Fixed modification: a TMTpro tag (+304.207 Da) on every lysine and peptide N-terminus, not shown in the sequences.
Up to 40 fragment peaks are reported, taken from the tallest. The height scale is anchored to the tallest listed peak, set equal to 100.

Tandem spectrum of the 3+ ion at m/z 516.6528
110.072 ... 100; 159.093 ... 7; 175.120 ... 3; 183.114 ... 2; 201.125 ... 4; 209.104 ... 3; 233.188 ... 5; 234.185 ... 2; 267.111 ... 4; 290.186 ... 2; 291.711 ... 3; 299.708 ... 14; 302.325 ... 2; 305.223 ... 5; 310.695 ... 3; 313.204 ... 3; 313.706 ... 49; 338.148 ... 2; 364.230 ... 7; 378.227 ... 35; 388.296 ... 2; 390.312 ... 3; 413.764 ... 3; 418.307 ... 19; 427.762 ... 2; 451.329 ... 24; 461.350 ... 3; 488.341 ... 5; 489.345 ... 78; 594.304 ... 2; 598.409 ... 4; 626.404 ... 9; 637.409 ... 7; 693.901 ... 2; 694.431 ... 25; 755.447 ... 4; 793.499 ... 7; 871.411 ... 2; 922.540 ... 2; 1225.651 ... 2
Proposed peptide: LAHEVGWK - very high, 99%
Mods: only the fixed ones
Molecular formula: C60[13C]14H116N14[15N]4O17
Precursor mass error: +16.1 ppm
Intensity explained: 84%
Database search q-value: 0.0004
Peak identities: 451.33: y1 | 637.41: y2 | 694.43: y3 | 793.50: y4 | 922.54: y5 | 418.31: b1 | 489.35: b2 | 626.40: b3 | 313.71: b3^2+ | 755.45: b4 | 378.23: b4^2+ | 427.76: b5^2+ | 310.70: y2-NH3^2+ | 390.31: a1 | 461.35: a2 | 598.41: a3 | 209.10: int AH | 267.11: int HE | 110.07: immonium H | 159.09: immonium W

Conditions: Material from Mus musculus was analysed. Recorded for this sample: material: whole brain. Cleaved with trypsin. The measurements used Q Exactive HF-X as the mass spectrometer and HCD for fragmentation.